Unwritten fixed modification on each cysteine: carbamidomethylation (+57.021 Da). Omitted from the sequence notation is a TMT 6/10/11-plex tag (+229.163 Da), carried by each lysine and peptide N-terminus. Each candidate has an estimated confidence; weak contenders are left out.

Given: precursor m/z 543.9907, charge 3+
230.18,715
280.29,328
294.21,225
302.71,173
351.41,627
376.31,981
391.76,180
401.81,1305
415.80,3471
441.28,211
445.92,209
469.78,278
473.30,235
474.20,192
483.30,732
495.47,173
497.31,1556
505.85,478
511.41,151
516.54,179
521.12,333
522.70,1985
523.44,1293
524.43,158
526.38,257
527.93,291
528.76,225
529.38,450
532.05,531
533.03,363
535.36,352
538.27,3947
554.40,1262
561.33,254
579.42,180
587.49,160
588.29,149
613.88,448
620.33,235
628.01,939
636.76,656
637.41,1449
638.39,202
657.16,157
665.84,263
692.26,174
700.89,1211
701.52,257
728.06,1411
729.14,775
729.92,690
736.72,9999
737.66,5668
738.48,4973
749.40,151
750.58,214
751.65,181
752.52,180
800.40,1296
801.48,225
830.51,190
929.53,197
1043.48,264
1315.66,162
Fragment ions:
294.21 → b1++
351.41 → b2++
376.31 → y1
415.80 → b3++
497.31 → b4++
522.70 → y6++
523.44 → y2
524.43 → y2 isotope
538.27 → precursor-H2O+++
554.40 → b5++
620.33 → y3-NH3
628.01 → b6++
637.41 → y3
638.39 → y3 isotope
701.52 → b2
800.40 → y4
801.48 → y4 isotope
929.53 → y5
1043.48 → y6
Possible sequences:
1. KNEYNFK [secure]
Matched intensity: 36% | Cleavages seen: 6 of 6 | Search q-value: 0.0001 | Protein's organism: Homo sapiens | Measured neutral mass: 1628.950 Da

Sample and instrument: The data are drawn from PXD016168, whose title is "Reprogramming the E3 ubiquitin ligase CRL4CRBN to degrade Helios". Organism: Homo sapiens. Experimental condition: run type: fraction series; strain: Jurkat; material: cells; health: T-cell acute lymphoblastic leukemia cell line; time: 4 hours; tmt channels: vehicle (DMSO) x3, ALV1 1 µM, ALV2 1 µM; fraction: 6. The digestion used trypsin. Note that the data were acquired on Orbitrap Fusion Lumos with CID fragmentation. Low-resolution MS/MS; allow 0.5 m/z on fragment masses.